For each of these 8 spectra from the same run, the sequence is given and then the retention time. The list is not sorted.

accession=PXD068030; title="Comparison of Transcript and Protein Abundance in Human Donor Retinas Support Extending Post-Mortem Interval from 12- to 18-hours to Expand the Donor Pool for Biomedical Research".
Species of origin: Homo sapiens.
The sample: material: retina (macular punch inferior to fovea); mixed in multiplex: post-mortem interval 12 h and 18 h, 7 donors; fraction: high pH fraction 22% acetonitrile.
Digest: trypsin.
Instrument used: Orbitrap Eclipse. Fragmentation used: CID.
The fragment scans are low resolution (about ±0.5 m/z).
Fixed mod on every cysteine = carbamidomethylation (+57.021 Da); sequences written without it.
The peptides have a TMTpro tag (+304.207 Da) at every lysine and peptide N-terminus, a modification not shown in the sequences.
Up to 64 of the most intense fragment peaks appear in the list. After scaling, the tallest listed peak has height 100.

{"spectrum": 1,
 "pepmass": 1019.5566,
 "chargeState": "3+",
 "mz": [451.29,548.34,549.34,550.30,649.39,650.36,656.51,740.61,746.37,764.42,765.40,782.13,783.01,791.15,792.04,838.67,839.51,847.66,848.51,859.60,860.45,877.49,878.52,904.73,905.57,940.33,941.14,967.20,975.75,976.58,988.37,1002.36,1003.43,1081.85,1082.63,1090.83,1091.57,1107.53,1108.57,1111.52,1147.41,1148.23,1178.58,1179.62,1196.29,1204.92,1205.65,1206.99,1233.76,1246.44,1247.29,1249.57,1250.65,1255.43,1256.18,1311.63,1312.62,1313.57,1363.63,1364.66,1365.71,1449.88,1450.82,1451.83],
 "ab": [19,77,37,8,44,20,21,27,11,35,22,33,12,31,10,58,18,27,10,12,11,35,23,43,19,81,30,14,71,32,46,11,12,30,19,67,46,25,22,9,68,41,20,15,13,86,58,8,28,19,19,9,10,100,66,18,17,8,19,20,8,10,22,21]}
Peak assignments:
- y1 +K, 451.29
- y2 +P, 548.34
- y3 +T, 649.39
- y4 +D, 764.42
- y5 +L, 877.49
- y7 +TE, 1107.53
- y8 +A, 1178.58
- y9 +A, 1249.57
- y10 +N, 1363.63
- b6, 1311.63
- b6^2, 656.51
- b8^2 +PA, 740.61
- b9^2 +T, 791.15
- b10^2 +I, 847.66
- b11^2 +N, 904.73
- b12^2 +A, 940.33
- b13^2 +A, 975.75
- b15^2 +TE, 1090.83
- b16^2 +L, 1147.41
- b17^2 +D, 1204.92
- b18^2 +T, 1255.43
- y4-H2O, 746.37
- b10-H2O^2, 838.67
- y3 13C, 650.36
- y4 13C, 765.40
- y5 13C, 878.52
- b6 13C, 1312.62
- y10 13C, 1364.66
Top hit: EDKESNPATINAATELDTPK
ID confidence: 0.99
Other possibilities: none found
Retention time: 54.1 min

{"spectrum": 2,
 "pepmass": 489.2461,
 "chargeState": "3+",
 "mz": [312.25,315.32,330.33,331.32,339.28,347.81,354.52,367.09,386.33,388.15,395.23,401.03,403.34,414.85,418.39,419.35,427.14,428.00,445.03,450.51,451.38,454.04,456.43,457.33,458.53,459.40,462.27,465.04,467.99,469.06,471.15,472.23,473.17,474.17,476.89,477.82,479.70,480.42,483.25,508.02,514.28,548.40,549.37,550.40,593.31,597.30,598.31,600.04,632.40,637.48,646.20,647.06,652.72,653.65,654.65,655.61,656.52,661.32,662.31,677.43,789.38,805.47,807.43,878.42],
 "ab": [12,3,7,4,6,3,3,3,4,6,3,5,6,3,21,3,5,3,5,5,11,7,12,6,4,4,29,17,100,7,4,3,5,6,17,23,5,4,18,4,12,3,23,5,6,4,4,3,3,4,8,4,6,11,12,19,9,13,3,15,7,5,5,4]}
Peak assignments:
- y2 +HR, 312.25
- y4 +SD, 514.28
- y5 +M(ox), 661.32
- y6 +Q, 789.38
- b1 +I, 418.39
- b2 +M, 549.37
- b3 +Q, 677.43
- b4 +Q, 805.47
- b5^2 +M(ox), 476.89
- b8^2 +SDH, 646.20
- b5-H2O^2, 467.99
- p-H2O^3, 483.25
- b1 13C, 419.35
- b2 13C, 550.40
- y5 13C, 662.31
Top hit: IMQQM(ox)SDHR
ID confidence: 0.99
Other possibilities: none found
Retention time: 24.6 min

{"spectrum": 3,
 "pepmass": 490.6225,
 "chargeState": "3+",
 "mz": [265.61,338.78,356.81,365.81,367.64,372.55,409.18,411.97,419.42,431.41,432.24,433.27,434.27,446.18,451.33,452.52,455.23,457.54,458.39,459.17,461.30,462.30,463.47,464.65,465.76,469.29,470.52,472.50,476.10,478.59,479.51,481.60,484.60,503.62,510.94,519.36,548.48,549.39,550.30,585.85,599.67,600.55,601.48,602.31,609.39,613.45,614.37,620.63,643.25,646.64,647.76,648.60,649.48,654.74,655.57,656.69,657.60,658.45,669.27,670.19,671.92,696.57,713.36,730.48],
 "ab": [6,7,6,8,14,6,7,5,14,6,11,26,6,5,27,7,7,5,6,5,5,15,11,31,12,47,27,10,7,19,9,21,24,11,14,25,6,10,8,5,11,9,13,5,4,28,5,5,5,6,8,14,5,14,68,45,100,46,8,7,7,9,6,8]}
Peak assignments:
- y5, 643.25
- y6 +S, 730.48
- y6^2, 365.81
- y9^2 +PPL, 519.36
- b1 +Q, 433.27
- b9^2, 648.60
- b3-H2O, 609.39
- b1 13C, 434.27
Top hit: QPPLSSQRPR
ID confidence: 0.98
Other possibilities: none found
Retention time: 23.8 min

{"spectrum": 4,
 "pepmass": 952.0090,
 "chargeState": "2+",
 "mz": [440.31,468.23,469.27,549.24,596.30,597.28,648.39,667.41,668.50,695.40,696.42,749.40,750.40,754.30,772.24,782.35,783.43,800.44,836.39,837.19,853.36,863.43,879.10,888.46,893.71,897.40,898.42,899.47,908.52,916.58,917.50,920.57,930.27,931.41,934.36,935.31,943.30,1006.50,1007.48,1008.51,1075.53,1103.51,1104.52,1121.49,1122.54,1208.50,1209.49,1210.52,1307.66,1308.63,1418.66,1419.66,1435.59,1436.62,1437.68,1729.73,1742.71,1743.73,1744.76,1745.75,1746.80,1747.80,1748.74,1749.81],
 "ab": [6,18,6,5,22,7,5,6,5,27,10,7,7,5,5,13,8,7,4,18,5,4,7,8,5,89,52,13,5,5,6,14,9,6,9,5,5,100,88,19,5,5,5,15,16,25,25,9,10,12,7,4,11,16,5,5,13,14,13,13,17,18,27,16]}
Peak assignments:
- y5, 549.24
- y6 +V, 648.39
- y7 +T, 749.40
- y10 +GSL, 1006.50
- y11 +D, 1121.49
- y12 +S, 1208.50
- y13 +V, 1307.66
- y14 +Q, 1435.59
- b1 +Y, 468.23
- b2 +Q, 596.30
- b3 +V, 695.40
- b4 +S, 782.35
- b5 +D, 897.40
- y11-H2O, 1103.51
- y14-NH3, 1418.66
- a1, 440.31
- a3, 667.41
- a4, 754.30
- b1 13C, 469.27
- b2 13C, 597.28
- b3 13C, 696.42
- b4 13C, 783.43
- b5 13C, 898.42
- y14-NH3 13C, 1419.66
Top hit: YQVSDGSLTVTSVSR
ID confidence: 0.99
Other possibilities: none found
Retention time: 52.5 min

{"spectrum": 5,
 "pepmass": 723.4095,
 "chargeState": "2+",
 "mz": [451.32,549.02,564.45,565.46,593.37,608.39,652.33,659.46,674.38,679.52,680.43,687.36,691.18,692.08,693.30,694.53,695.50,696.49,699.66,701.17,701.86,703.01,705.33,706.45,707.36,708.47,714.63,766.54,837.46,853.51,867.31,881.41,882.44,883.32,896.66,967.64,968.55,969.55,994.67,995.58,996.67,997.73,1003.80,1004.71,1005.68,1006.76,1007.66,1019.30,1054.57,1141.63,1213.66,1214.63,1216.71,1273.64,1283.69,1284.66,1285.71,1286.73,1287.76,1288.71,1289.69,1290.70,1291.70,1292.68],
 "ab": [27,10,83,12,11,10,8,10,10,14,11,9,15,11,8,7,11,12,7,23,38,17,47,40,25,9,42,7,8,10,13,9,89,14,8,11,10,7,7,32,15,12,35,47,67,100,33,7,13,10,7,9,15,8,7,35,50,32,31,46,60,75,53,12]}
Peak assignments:
- y2 +LK, 564.45
- y3 +D, 679.52
- y4 +S, 766.54
- y5 +S, 853.51
- y6 +N, 967.64
- y7 +S, 1054.57
- b3 +SSN, 593.37
- b6 +SSD, 882.44
- b7 +L, 995.58
- a4, 652.33
- y1 or a2, 451.32
- p-H2O^2, 714.63
- b6 13C, 883.32
- b7 13C, 996.67
Top hit: SSNSSDLK
ID confidence: 0.99
Other possibilities: none found
Retention time: 29.0 min

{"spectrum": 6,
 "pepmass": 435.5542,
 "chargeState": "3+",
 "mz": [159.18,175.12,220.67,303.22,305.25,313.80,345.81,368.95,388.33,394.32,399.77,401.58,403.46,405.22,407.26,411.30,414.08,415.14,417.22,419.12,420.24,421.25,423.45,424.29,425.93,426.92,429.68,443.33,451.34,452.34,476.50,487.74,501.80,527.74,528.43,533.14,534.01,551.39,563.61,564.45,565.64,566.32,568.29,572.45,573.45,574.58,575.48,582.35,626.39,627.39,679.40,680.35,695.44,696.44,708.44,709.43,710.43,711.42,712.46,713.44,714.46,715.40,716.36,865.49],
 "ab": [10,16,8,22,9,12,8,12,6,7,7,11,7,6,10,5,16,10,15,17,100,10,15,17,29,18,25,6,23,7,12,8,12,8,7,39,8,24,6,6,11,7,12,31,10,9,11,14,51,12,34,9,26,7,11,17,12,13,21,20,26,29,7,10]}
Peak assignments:
- y1 +R, 175.12
- y2 +Q, 303.22
- y3^2 +H, 220.67
- y4 +W, 626.39
- y4^2, 313.80
- y6^2 +MQ, 443.33
- b1 +D, 420.24
- b2 +M, 551.39
- b3 +Q, 679.40
- b4 +W, 865.49
- b5^2 +H, 501.80
- b4-H2O^2, 424.29
- p-H2O^3, 429.68
- imm W, 159.18
- b1 13C, 421.25
- y4 13C, 627.39
- b3 13C, 680.35
Top hit: DMQWHQR
ID confidence: 0.98
Other possibilities: none found
Retention time: 28.8 min

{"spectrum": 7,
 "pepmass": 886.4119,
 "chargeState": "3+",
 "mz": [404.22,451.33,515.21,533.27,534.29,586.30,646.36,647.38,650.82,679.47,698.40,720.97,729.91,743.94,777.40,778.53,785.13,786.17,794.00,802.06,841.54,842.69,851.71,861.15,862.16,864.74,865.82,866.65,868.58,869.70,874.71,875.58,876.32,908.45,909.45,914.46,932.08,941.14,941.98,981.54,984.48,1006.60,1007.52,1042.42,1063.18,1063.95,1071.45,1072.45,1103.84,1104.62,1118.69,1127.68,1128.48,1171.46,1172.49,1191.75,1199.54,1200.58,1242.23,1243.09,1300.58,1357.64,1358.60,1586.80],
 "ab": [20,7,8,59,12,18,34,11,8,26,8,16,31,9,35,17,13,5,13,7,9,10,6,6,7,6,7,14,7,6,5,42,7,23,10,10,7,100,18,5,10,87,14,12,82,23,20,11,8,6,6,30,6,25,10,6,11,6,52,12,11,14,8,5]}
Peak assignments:
- y3 +QTR, 404.22
- y4 +E, 533.27
- y5 +L, 646.36
- y6 +M, 777.40
- y7 +M, 908.45
- y8 +Y, 1071.45
- y9 +Q, 1199.54
- y10 +T, 1300.58
- y10^2, 650.82
- y11^2 +W, 743.94
- b3 +TYE, 698.40
- b5 +SE, 914.46
- b6 +Q, 1042.42
- b7 +E, 1171.46
- b7^2, 586.30
- b8 +W, 1357.64
- b8^2, 679.47
- b9^2 +T, 729.91
- b10 +Q, 1586.80
- b10^2, 794.00
- b11^2 +Y, 875.58
- b12^2 +M, 941.14
- b13^2 +M, 1006.60
- b14^2 +L, 1063.18
- b15^2 +E, 1127.68
- b16^2 +Q, 1191.75
- b17^2 +T, 1242.23
- y4-H2O, 515.21
- b9-H2O^2, 720.97
- b10-H2O^2, 785.13
- b11-H2O^2, 866.65
- b12-H2O^2, 932.08
- b15-H2O^2, 1118.69
- y4 13C, 534.29
- y5 13C, 647.38
- y6 13C, 778.53
- y7 13C, 909.45
- y8 13C, 1072.45
- b7 13C, 1172.49
- y9 13C, 1200.58
- b8 13C, 1358.60
Top hit: TYESEQEWTQYMMLEQTR
ID confidence: 0.99
Other possibilities: none found
Retention time: 79.0 min

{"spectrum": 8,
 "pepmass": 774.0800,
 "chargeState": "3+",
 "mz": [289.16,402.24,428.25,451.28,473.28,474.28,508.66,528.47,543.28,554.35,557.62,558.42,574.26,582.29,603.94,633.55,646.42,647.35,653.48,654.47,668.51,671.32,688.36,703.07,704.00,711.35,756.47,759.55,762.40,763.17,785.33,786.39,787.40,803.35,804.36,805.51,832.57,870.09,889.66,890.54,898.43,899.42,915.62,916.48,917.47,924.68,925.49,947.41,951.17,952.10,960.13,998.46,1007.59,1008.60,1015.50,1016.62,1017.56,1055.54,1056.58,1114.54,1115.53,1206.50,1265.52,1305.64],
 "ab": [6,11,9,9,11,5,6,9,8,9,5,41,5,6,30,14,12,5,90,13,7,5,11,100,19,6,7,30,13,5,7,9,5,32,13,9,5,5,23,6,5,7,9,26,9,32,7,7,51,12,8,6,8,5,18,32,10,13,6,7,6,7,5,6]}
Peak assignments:
- y2 +NR, 289.16
- y3 +L, 402.24
- y4 +A, 473.28
- y5 +T, 574.26
- y6 +N, 688.36
- y7 +D, 803.35
- y8 +L, 916.48
- y9 +V, 1015.50
- y10 +V, 1114.54
- b5, 832.57
- b6 +D, 947.41
- b7^2 +C, 554.35
- b8 +V, 1206.50
- b8^2, 603.94
- b9 +V, 1305.64
- b9^2, 653.48
- b10^2 +V, 703.07
- b11^2 +L, 759.55
- b14^2 +DNT, 924.68
- b15^2 +A, 960.13
- b16^2 +L, 1016.62
- y6-NH3, 671.32
- y7-H2O, 785.33
- y7-NH3, 786.39
- y8-H2O, 898.43
- y8-NH3, 899.42
- b14-H2O^2, 915.62
- b15-H2O^2, 951.17
- b16-H2O^2, 1007.59
- y4 13C, 474.28
- y7-NH3 13C, 787.40
- y7 13C, 804.36
- y8 13C, 917.47
- y10 13C, 1115.53
Top hit: LTQNADCVVVLDNTALNR
ID confidence: 0.99
Other possibilities: none found
Retention time: 67.8 min